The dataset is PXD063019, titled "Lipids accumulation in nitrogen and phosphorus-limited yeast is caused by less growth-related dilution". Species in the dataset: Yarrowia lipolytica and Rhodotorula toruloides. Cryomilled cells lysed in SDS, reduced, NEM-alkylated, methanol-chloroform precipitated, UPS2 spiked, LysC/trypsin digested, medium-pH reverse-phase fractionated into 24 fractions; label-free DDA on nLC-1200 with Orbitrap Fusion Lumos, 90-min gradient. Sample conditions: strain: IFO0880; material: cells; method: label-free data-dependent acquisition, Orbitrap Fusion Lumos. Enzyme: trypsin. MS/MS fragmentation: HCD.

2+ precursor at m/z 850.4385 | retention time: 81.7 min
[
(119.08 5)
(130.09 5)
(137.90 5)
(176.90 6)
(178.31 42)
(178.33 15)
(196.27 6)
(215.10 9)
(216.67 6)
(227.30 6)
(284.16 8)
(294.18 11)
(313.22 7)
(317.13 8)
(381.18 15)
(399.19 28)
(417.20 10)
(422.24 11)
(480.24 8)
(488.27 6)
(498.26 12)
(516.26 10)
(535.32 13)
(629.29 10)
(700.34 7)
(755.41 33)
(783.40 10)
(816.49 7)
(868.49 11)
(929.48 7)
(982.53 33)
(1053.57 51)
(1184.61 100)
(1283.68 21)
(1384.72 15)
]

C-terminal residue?
The residue is lysine (K).

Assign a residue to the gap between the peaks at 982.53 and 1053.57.
The difference is 71.04, which corresponds to alanine (A), residue mass 71.04.

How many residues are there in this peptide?
Number of residues: 15.

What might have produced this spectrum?
- VDTTVMANLGYLQFK (confidence 0.99)

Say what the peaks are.
y1-NH3 (130.09), b2 (215.10), y2 (294.18), MAN internal (317.13), b4-H2O (399.19), b4 (417.20), y3 (422.24), a5 (488.27), b5-H2O (498.26), b5 (516.26), y4 (535.32), b6-H2O (629.29), y6 (755.41), y7 (868.49), y8 (982.53), y9 (1053.57), y10 (1184.61), y11 (1283.68), y12 (1384.72)

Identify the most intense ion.
The ion y10 gives the peak at m/z 1184.61; it corresponds to the last 10 residues (MANLGYLQFK), charge 1+.

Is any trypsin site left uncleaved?
Count: 0.

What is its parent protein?
UDP-glucose:glycoprotein glucosyltransferase (Rt10032_c03g1250, A0A511KA22, Rhodotorula toruloides), residues 1799 to 1813; number of other genes with the same peptide: 2.